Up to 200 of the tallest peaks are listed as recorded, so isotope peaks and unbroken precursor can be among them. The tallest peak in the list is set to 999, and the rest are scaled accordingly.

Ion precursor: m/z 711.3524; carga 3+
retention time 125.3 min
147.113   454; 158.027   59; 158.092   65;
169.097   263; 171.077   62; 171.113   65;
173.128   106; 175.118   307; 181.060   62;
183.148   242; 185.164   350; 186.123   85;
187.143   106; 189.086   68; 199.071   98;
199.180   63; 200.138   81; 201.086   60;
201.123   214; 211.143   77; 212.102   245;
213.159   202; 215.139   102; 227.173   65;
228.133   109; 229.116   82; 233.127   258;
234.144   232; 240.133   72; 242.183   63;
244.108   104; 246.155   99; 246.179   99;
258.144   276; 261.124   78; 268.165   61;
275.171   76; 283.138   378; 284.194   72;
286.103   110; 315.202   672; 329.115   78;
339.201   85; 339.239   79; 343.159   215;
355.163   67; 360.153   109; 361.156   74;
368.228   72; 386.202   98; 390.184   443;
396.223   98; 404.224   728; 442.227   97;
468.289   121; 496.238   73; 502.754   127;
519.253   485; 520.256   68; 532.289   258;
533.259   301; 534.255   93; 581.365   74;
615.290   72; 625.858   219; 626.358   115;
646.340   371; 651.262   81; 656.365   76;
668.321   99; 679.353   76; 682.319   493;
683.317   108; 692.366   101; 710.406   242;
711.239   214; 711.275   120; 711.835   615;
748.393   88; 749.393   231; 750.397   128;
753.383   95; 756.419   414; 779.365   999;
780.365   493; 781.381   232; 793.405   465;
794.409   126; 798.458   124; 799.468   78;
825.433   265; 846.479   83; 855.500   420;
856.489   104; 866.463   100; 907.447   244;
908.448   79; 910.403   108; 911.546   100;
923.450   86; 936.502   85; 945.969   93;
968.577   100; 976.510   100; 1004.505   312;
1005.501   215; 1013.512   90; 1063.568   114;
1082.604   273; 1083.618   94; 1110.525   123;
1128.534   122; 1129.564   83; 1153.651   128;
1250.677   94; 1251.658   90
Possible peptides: {"ESSPLKELEDPNFIEEQK": "near certain, 99%"}
Molecular formula: C93H146N22O35 | Bond coverage: 9 of 17 | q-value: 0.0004 | Protein: Protein SMY2 (SMY2, P32909) | Stretches of unproven order: E1-E7, L8-E9
Peak labels: 147.113: y(1), 189.086: a(2), 199.071: b(2)-H2O, 258.144: y(2)-NH3, 275.171: y(2), 286.103: b(3)-H2O, 339.239: int(PLK), 386.202: b(7)(2+), 496.238: b(5)-H2O, 502.754: y(8)(2+), 533.259: y(4), 581.365: int(PLKEL), 646.340: y(5), 710.406: int(PLKELE), 753.383: b(7)-H2O, 793.405: y(6), 794.409: y(6) iso1, 866.463: b(8)-H2O, 907.447: y(7), 908.448: y(7) iso1, 1004.505: y(8), 1005.501: y(8) iso1, 1013.512: b(9), 1110.525: b(10)-H2O, 1128.534: b(10)

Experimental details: The specimen is from Saccharomyces cerevisiae. Sample details: material: whole cell lysate, affinity pulldown eluate; medium: YPD; time: mid-exponential phase. The enzyme used for digestion was trypsin. MS instrument: Q Exactive.